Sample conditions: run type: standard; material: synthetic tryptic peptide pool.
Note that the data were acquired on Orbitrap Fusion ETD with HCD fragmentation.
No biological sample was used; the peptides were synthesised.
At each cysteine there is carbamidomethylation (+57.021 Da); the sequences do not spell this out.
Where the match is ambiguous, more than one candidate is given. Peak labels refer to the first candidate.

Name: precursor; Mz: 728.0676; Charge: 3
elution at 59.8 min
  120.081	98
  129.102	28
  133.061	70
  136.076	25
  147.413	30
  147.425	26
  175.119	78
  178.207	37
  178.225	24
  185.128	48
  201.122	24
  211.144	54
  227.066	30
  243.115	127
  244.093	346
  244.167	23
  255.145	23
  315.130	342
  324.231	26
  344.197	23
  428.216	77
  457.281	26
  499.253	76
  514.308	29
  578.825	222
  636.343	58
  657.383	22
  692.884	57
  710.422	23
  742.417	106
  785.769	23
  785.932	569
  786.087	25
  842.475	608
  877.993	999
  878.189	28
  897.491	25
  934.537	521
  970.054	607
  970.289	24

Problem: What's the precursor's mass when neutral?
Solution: From (m/z − 1.00728) × 3 we get 2181.181 Da.

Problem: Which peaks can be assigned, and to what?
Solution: y1+ +R at 175.119; y8++ at 514.308; y9++ +E at 578.825; y10++ +D at 636.343; y11++ +L at 692.884; y12++ +V at 742.417; y13++ +S at 785.932; y14++ +I at 842.475; y15++ +A at 877.993; y16++ +L at 934.537; y17++ +A at 970.054; b2+ +DQ at 244.093; b3+ +A at 315.130; b4+ +L at 428.216; b5+ +A at 499.253; y2-NH3+ at 255.145; y7-NH3+ at 897.491; b2-NH3+ at 227.066; internal-AL at 185.128; internal-IS at 201.122; internal-LP at 211.144; Imm-F at 120.081

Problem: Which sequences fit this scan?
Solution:
1. DQALAISVLDELPRELFPR: 0.99